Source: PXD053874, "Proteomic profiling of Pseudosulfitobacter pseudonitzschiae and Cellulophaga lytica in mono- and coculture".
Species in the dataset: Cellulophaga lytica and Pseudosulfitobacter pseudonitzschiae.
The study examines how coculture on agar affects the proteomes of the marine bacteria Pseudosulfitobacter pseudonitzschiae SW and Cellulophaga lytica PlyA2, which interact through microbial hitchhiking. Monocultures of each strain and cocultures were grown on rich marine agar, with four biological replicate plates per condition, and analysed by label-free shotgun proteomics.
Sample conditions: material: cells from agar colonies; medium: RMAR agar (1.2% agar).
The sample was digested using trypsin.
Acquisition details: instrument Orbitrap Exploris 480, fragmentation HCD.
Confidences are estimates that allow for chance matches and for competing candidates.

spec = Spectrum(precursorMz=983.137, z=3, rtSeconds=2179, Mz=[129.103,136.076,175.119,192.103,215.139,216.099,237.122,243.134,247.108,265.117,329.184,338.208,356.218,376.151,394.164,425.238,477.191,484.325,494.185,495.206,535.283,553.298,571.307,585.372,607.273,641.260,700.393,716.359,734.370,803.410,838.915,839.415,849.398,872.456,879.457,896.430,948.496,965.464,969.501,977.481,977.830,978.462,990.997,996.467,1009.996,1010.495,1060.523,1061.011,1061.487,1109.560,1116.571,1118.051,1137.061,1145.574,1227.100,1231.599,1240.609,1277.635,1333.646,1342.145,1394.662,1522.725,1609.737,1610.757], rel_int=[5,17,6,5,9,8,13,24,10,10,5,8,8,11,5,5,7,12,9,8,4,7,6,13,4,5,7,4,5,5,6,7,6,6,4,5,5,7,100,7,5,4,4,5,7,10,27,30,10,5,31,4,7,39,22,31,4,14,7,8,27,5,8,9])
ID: YTETYGITNLDWHLMTGQRDEIYK
Confidence in the match: fairly high, 90%
Modified residues: none
Molecular formula: C132H195N33O42S
Theoretical neutral mass: 2946.3858 Da
Share of listed intensity explained: 36%
Bond coverage: 10 of 23
Source protein: Electron transport protein SCO1/SenC (Celly_1887, F0RCL3)
Location: 138-161
Protein's organism: Cellulophaga lytica
Neutral mass: 2946.389 Da
Residues the ladder does not order: Y1-T2, G6-I7, N9-L10, W12-L14, T16-K24
Peak labels:
| m/z | ion |
|---|---|
| 1109.560 | y9 |
| 1240.609 | y10 |
| 838.915 | y13^2 |
| 896.430 | y14^2 |
| 1009.996 | y16^2 |
| 1060.523 | y17^2 |
| 1145.574 | y19^2 |
| 1227.100 | y20^2 |
| 1277.635 | y21^2 |
| 1342.145 | y22^2 |
| 265.117 | b2 |
| 394.164 | b3 |
| 495.206 | b4 |
| 129.103 | y1-H2O |
| 535.283 | y4-NH3 |
| 1137.061 | y19-NH3^2 |
| 1333.646 | y22-NH3^2 |
| 247.108 | b2-H2O |
| 376.151 | b3-H2O |
| 477.191 | b4-H2O |
| 237.122 | a2 |
| 329.184 | internal ITN |
| 136.076 | imm(Y) |
| 839.415 | y13^2 M+1 |
| 1010.495 | y16^2 M+1 |